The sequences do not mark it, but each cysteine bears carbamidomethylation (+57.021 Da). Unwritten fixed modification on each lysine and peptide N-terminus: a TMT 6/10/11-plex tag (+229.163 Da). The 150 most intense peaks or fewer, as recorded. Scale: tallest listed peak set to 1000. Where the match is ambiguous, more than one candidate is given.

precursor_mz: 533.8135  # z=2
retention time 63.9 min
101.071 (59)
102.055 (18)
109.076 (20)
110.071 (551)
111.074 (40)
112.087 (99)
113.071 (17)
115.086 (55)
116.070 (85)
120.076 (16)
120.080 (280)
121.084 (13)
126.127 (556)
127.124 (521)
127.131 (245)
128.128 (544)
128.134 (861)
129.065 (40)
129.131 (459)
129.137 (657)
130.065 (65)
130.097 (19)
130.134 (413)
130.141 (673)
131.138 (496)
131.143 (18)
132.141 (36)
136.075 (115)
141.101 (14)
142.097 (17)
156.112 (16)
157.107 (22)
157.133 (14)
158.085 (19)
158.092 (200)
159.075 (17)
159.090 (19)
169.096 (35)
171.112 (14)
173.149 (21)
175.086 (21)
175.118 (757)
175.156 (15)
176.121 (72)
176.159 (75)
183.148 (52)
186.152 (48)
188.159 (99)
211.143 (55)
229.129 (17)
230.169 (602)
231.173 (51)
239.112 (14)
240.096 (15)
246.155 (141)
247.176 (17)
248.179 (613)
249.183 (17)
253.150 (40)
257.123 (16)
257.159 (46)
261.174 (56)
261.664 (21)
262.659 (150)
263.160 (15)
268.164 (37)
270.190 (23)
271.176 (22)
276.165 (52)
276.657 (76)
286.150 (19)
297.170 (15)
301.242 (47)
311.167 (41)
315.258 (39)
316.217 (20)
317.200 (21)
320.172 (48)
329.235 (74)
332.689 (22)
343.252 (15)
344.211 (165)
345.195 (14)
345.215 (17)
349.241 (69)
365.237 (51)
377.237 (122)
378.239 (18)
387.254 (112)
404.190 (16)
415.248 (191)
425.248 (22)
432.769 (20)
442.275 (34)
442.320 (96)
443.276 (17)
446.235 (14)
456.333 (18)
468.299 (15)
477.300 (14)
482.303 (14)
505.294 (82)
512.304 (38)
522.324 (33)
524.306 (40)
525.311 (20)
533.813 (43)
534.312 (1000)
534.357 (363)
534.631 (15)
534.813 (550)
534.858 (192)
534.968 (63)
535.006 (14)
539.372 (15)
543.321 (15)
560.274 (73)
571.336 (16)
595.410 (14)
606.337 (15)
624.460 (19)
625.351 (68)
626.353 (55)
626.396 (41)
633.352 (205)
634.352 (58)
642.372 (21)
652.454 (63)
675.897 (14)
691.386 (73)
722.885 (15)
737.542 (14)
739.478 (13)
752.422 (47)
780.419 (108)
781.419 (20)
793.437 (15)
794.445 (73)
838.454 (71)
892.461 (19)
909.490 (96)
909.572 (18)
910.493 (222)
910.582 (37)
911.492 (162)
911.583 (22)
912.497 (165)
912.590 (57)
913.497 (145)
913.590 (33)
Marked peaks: 175.118 is y1 +R, 442.275 is y4 +PAV, 543.321 is y5 +T, 377.237 is b1 +F, 524.306 is b2 +F, 625.351 is b3 +T, 793.437 is b5 +PA, 157.107 is y1-H2O, 158.092 is y1-NH3, 257.159 is y2-NH3, 425.248 is y4-NH3, 349.241 is a1, 533.813 is precursor 2+, 268.164 is int PAV, 112.087 is immonium R-NH3, 120.080 is immonium F, 230.169 is cleaved tag, 126.127 is reporter ion, 127.124 is reporter ion, 127.131 is reporter ion, 128.128 is reporter ion, 128.134 is reporter ion, 129.131 is reporter ion, 129.137 is reporter ion, 130.134 is reporter ion, 130.141 is reporter ion, 131.138 is reporter ion, 131.143 is reporter ion, 121.084 is immonium F isotope, 132.141 is reporter ion isotope, 176.121 is y1 isotope, 231.173 is cleaved tag isotope, 378.239 is b1 isotope, 443.276 is y4 isotope, 525.311 is b2 isotope, 626.353 is b3 isotope
Possible identities:
- FFTPAVR	fairly confident
Formula: C49[13C]4H80N11[15N]O11; Share of listed intensity explained: 49%; Bond coverage: 5 of 6; Precursor neutral mass: 1065.612 Da

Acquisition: Sample species: Mus musculus. Sample conditions: material: CD4+ T cell blasts; extract: streptavidin affinity purification; mixed: p110δ-AviTag vs control pull-down, unstimulated vs TCR-stimulated. The digesting enzyme was trypsin. Fragment spectra were generated by HCD and measured on Q Exactive Plus.